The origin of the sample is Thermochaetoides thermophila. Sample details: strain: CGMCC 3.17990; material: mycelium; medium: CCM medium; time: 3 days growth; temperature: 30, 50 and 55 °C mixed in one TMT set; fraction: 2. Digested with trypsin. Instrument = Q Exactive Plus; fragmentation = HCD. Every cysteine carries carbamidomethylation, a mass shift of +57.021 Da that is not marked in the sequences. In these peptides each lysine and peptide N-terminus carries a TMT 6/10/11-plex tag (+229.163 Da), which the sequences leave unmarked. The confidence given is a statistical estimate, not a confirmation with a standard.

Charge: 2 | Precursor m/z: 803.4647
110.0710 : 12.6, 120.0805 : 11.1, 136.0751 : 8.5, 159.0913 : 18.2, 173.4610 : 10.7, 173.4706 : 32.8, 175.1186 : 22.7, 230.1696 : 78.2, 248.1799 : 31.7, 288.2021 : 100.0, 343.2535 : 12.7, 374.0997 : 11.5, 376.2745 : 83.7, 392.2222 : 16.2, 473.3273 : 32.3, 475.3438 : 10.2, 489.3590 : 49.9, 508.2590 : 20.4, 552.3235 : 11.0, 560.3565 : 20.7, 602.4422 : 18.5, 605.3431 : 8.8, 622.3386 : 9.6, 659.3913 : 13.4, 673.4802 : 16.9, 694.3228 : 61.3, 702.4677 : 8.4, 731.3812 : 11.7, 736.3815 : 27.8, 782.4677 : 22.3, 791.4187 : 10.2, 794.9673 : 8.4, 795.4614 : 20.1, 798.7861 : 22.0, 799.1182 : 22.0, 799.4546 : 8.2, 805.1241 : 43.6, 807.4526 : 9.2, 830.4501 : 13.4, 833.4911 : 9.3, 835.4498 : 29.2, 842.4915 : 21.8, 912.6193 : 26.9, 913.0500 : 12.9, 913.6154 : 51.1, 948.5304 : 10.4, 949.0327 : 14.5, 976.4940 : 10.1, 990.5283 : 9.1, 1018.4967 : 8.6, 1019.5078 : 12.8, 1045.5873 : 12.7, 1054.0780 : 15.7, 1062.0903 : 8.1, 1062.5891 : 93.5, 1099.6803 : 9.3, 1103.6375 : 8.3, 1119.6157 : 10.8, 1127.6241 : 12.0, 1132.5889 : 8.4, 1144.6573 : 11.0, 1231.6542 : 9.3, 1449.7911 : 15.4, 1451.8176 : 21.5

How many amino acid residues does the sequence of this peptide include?
Length: 10 residues.

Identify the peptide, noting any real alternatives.
YDADPLNLVK
Probability: 0.99
Not ruled out: none

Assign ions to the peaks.
y1 376.2745
cleaved tag 230.1696
b4 694.3228
b2 508.2590
y2 475.3438
b7 1018.4967
Y immonium 136.0751
y4 702.4677

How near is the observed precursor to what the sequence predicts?
Computed m/z 803.4663, giving -1.9 ppm error.

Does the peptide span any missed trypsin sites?
Zero.

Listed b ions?
b2, b4 and b7.